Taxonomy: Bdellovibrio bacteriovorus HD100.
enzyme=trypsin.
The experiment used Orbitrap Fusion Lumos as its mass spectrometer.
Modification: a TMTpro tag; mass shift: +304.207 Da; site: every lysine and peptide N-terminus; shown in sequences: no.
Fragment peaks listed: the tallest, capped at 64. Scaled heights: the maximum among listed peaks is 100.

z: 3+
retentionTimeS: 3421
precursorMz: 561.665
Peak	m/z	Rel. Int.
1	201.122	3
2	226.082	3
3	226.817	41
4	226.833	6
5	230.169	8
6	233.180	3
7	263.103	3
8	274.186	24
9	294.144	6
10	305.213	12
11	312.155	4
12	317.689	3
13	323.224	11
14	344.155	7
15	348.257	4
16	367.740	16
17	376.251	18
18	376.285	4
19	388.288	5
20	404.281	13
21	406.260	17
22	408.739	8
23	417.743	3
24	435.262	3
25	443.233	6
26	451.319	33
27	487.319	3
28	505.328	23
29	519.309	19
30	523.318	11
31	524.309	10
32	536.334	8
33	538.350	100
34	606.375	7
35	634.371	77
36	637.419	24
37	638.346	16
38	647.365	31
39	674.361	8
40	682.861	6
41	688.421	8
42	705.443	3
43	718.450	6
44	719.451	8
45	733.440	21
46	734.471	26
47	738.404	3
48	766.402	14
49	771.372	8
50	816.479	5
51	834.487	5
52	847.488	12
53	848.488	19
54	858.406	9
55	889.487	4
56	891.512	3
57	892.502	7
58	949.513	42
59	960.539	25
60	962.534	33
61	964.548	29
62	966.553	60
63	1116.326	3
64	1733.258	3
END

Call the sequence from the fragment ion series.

For the precursor at m/z 561.665 in charge state 3+, the neutral mass is 1681.973 Da.

The y series is read from the C-terminus and starts from water plus a proton (19.018):
y1 451.319: +432.301 = K(+304.21)
y2 538.350: +87.031 = S
y3 637.419: +99.069 = V
y4 734.471: +97.052 = P
MH+ - last y ion: 948.51 = a stretch of undetermined residues

In the b series, reading runs from the N-terminus and begins at a proton (1.007):
b1 406.260: +405.253 = T with the terminal +304.21
b2 505.328: +99.068 = V
b3 634.371: +129.043 = E
b4 733.440: +99.069 = V
b5 834.487: +101.047 = T
b6 949.513: +115.026 = D

Matched to TVEVTDPVSK, 1681.975 Da calc.

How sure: 99%
Marked peaks: 201.12 is internal VT, 305.21 is intact tag, 312.16 is internal DPV, 367.74 is y4^2, 406.26 is b1, 451.32 is y1, 487.32 is b2-H2O, 505.33 is b2, 538.35 is y2, 606.38 is a3, 634.37 is b3, 637.42 is y3, 705.44 is a4, 733.44 is b4, 734.47 is y4, 816.48 is b5-H2O, 834.49 is b5, 949.51 is b6